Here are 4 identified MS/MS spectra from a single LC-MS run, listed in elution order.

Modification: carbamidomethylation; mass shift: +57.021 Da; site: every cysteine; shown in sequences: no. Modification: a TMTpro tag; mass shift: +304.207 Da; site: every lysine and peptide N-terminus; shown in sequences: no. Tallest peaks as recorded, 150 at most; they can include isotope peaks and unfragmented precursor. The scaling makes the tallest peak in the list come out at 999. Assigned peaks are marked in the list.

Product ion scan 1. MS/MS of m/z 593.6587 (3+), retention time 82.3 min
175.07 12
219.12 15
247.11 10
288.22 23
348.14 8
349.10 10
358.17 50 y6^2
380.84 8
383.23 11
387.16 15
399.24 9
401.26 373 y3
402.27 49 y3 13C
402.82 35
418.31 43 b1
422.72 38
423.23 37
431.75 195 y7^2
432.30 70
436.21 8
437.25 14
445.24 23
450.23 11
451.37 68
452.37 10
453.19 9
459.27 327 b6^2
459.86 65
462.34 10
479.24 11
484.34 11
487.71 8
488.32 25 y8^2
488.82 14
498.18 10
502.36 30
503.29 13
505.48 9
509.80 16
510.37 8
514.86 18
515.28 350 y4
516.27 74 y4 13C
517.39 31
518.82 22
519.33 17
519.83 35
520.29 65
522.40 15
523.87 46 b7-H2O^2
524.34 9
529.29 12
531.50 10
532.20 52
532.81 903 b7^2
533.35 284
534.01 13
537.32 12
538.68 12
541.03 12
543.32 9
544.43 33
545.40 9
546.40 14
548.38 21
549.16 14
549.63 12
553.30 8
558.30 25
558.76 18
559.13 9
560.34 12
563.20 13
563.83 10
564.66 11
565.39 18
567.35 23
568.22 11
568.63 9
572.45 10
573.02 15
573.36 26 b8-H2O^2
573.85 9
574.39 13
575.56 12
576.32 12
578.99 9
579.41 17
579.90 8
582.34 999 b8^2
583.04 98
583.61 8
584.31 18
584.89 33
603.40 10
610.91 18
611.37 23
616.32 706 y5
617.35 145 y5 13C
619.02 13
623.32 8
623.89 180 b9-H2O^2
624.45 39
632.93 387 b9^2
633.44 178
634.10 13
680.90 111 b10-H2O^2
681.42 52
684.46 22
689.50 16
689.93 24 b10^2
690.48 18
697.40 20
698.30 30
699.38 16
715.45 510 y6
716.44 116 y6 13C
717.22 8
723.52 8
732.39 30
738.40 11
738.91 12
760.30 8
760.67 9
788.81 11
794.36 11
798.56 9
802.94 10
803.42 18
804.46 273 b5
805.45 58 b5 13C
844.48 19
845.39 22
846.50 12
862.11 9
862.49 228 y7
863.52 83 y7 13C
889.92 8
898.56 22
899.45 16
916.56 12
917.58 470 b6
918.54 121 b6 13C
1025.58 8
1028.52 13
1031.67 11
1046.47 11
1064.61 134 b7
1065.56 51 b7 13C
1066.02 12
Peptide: IVGDDLFVTNPER
Assignment confidence: 99%
Could also be: n/a
PTMs: only the fixed ones
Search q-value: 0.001
Species: Streptomyces formicae
Neutral mass: 1777.954 Da

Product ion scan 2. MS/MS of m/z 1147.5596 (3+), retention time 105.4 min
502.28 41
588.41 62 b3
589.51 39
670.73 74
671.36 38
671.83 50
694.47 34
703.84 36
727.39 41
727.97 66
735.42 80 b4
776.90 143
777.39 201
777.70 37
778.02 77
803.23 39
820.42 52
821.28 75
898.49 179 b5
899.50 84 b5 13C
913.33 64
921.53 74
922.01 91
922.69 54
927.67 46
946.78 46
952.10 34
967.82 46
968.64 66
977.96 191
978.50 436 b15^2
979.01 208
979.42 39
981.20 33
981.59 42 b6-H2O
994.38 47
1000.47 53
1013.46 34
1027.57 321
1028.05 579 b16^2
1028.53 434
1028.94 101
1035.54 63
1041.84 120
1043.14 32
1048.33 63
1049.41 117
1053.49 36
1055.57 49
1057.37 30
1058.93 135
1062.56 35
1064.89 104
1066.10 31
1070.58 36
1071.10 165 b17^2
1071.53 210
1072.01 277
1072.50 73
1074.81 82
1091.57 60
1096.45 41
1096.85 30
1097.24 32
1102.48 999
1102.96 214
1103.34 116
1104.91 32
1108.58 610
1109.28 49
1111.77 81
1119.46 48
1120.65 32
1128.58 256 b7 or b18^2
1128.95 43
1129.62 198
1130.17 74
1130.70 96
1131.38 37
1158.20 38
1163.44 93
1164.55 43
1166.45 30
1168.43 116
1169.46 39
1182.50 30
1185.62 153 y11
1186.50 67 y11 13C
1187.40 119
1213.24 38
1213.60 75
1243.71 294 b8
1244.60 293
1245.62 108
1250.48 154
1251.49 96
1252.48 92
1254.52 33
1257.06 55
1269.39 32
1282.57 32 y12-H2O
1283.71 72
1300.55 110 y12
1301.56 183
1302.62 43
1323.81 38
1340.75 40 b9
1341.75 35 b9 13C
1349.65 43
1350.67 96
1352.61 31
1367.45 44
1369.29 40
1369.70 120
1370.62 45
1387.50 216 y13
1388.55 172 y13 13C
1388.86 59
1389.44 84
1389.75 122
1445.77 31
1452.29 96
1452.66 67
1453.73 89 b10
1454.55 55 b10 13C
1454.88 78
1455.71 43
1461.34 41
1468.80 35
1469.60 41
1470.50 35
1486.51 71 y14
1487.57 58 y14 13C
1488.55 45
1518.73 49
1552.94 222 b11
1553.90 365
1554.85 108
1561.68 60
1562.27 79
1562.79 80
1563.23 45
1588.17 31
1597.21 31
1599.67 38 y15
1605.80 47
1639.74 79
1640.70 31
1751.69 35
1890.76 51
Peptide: GILFYTEDPIVSSDIVSDPASCTFDSSLT
Assignment confidence: 90%
Could also be: n/a
PTMs: only the fixed ones
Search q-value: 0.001
Species: Streptomyces formicae
Neutral mass: 3439.657 Da

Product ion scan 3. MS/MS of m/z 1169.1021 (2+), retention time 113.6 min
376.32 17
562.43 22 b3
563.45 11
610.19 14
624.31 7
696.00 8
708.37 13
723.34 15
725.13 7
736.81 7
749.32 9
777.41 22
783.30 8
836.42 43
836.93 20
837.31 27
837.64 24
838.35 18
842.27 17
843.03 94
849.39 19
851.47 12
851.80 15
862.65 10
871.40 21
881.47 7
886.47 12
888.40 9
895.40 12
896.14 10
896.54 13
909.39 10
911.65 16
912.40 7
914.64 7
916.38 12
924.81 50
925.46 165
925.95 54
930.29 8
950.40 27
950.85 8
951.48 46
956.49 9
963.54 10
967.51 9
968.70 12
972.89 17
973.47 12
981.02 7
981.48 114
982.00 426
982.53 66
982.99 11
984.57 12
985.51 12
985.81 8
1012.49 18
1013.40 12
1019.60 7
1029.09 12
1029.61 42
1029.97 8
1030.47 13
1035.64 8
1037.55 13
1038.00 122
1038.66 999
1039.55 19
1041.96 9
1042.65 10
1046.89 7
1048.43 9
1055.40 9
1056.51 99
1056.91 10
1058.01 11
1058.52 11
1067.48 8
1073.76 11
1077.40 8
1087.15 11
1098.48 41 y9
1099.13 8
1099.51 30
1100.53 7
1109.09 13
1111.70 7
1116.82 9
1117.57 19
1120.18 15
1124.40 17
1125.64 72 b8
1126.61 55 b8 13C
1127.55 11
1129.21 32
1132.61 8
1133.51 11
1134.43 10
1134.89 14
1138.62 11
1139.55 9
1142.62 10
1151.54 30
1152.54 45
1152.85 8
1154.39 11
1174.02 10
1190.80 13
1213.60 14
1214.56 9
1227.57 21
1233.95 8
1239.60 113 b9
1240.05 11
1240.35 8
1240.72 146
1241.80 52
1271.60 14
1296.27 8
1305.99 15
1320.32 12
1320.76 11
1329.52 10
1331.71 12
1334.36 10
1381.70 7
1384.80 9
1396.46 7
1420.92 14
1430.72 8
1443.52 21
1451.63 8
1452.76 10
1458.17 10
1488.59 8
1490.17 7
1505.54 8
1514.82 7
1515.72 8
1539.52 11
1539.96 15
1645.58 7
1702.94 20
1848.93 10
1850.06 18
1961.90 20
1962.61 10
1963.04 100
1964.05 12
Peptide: TGVEGTYLNPDSYFLLPF
Assignment confidence: 85%
Could also be: n/a
PTMs: only the fixed ones
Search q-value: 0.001
Species: Streptomyces formicae
Neutral mass: 2336.190 Da

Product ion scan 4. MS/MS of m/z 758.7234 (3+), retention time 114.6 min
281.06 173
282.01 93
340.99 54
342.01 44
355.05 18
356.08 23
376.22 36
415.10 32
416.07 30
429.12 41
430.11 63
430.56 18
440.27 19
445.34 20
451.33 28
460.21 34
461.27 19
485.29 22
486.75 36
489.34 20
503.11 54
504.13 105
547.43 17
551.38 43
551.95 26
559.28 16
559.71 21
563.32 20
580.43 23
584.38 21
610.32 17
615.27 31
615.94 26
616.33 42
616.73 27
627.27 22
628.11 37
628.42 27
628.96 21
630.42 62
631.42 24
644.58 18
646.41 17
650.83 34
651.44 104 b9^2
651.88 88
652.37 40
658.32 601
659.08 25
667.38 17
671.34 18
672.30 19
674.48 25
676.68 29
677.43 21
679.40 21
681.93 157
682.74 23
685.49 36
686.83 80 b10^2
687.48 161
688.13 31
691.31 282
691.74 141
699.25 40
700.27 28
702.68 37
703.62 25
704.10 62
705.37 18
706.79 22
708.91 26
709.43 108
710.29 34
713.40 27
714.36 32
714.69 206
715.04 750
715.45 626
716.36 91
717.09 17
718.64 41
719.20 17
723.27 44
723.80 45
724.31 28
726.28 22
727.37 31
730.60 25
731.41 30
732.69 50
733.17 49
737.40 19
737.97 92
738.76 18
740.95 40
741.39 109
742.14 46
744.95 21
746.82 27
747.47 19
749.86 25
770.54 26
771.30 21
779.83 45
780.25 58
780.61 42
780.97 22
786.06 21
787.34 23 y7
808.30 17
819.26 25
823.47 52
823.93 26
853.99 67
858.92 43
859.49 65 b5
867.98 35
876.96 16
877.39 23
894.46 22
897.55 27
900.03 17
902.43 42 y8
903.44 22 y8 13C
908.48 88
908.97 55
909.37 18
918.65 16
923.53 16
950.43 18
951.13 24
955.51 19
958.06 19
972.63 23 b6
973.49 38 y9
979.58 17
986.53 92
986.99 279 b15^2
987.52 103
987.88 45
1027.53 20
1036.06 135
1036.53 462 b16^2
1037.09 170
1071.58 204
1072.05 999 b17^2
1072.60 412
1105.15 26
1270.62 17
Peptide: QIVDVLEEAADAFEHVAN
Assignment confidence: 85%
Could also be: n/a
PTMs: only the fixed ones
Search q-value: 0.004
Neutral mass: 2273.148 Da

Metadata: Biological source: Streptomyces formicae. Experimental condition: material: whole-cell biomass; medium: SFM agar; time: 5 days growth. Protease: trypsin. Acquisition: CID on Orbitrap Eclipse. Fragment tolerance: 0.5 m/z.